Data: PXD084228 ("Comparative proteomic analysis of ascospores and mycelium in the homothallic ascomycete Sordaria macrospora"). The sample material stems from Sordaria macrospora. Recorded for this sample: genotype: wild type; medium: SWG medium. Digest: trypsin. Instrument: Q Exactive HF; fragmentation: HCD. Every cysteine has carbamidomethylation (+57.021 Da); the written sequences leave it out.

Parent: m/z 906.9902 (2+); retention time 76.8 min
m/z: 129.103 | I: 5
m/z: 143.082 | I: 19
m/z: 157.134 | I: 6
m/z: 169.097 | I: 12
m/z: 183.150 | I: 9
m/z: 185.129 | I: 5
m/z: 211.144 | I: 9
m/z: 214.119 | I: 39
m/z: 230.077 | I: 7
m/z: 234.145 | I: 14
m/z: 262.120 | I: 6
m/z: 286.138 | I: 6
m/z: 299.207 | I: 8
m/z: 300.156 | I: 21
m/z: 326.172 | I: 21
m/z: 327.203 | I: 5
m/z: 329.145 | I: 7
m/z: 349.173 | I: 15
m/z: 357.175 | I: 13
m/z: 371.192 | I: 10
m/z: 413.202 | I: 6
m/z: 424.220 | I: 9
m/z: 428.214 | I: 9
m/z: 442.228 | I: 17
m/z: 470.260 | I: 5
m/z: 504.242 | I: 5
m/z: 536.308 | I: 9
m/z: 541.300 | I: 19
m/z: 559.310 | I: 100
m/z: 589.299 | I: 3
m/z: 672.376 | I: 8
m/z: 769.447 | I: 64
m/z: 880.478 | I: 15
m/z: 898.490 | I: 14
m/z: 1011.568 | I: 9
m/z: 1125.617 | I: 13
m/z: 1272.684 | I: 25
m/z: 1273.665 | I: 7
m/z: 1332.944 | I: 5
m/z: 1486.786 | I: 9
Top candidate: AAALDVFNLEPLPLDSK
Chance of being right: 0.99
Alternatives: none in contention
Formula: C83H133N19O26
Calculated mass: 1811.9669 Da
Precursor error: -0.6 ppm
Bonds covered: 12 of 16
Protein's organism: Sordaria macrospora
Stretches of unproven order: P11-L12, P13-L14, S16-K17
What each peak is: y1-H2O (129.103), b2 (143.082), internal-AL-CO (157.134), internal-PL-CO (183.150), internal-AL (185.129), internal-PL (211.144), b3 (214.119), y2 (234.145), internal-FN (262.120), a4 (299.207), internal-ALD (300.156), internal-PLD (326.172), b4 (327.203), y3 (349.173), internal-NLE (357.175), internal-AALD (371.192), internal-PLDS (413.202), b5-H2O (424.220), b5 (442.228), internal-FNLE (504.242), internal-PLPLD (536.308), b6 (541.300), y5 (559.310), y7 (769.447), y8-H2O (880.478), y8 (898.490), y9 (1011.568), y10 (1125.617), y11 (1272.684), y13 (1486.786)